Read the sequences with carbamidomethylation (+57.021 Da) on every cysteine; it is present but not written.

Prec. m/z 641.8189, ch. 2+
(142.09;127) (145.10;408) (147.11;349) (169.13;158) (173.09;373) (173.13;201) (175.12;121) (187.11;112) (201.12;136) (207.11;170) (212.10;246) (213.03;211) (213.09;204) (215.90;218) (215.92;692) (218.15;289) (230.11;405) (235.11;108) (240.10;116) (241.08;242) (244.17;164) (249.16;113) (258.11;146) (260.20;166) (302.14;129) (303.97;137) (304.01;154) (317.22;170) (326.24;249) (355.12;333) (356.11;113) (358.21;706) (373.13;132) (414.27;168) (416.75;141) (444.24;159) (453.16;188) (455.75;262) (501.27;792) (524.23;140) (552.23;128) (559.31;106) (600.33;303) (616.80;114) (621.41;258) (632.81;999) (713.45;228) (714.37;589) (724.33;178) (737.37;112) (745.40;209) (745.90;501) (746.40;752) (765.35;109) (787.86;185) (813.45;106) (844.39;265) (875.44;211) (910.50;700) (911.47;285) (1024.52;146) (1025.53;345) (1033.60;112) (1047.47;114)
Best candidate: QEDPVNVGPEAK
Posterior probability: 0.99
Mods: none; Molecular formula: C54H87N15O21; Mass error: +2.5 ppm; Intensity explained: 40%; Cleavages seen: 8 of 11; Protein's organism: Bos taurus
Labelled peaks: 147.11 (y1) | 201.12 (y2-NH3) | 213.09 (internal DP) | 218.15 (y2) | 230.11 (a2) | 240.10 (b2-H2O) | 241.08 (b2-NH3) | 258.11 (b2) | 355.12 (b3-H2O) | 356.11 (b3-NH3) | 373.13 (b3) | 444.24 (y4) | 453.16 (b4-NH3) | 455.75 (y9^2+) | 501.27 (y5) | 552.23 (b5-NH3) | 600.33 (y6) | 632.81 (parent-H2O^2+) | 813.45 (y8) | 910.50 (y9) | 1025.53 (y10) | 1047.47 (b10-H2O)

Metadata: The sample was sourced from Bos taurus. Experimental condition: material: testes parenchyma. Proteins were digested with trypsin. For these measurements the instrument was Q Exactive and fragmentation was done by HCD.